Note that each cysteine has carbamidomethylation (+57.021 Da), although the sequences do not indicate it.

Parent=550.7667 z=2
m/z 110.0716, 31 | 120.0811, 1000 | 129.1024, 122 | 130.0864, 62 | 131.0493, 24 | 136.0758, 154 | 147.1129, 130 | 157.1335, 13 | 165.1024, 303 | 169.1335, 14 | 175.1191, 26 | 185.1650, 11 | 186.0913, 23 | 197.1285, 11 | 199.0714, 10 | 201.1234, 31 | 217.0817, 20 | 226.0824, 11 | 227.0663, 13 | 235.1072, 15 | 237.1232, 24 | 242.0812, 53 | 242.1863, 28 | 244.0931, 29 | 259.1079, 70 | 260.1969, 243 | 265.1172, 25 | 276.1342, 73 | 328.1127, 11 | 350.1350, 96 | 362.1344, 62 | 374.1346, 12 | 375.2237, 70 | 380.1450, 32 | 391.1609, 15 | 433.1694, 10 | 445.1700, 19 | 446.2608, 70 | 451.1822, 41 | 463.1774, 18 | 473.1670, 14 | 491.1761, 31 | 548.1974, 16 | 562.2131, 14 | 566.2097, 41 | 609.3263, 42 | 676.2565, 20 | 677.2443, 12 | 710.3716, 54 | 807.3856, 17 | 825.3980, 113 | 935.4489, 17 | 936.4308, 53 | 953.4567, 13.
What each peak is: {"y1 +K": 147.11, "y2 +L": 260.20, "y3 +D": 375.22, "y4 +A": 446.26, "y5 +Y": 609.33, "y6 +T": 710.37, "y7 +D": 825.40, "y8 +Q": 953.46, "b2 +FQ": 276.13, "b3 +D": 391.16, "y1-H2O": 129.10, "y1-NH3": 130.09, "y2-H2O": 242.19, "y7-H2O": 807.39, "y8-H2O": 935.45, "y8-NH3": 936.43, "b2-NH3": 259.11, "b3-NH3": 374.13, "internal DT-H2O": 199.07, "internal DT": 217.08, "internal YA": 235.11, "internal TY-CO": 237.12, "internal QD": 244.09, "internal TY": 265.12, "internal YAD": 350.14, "internal DTY-H2O": 362.13, "internal DTY": 380.15, "internal DTYA": 451.18, "F immonium": 120.08, "Y immonium": 136.08}
Interpretation: FQDTYADLK
Probability: 0.99
Bonds covered: 8 of 8 | Stretches of unproven order: none

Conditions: Organisms in this study: Spodoptera frugiperda and Trichoplusia ni. Experimental condition: strain: Sf21; material: cells; extract: tryptic peptides, high pH reversed-phase prefractionated; method: MaxQuant Andromeda peak list, HCD FTMS. enzyme=trypsin. These are deconvoluted peaks, so an ion of higher charge, the precursor included, can appear at its 1+ m/z.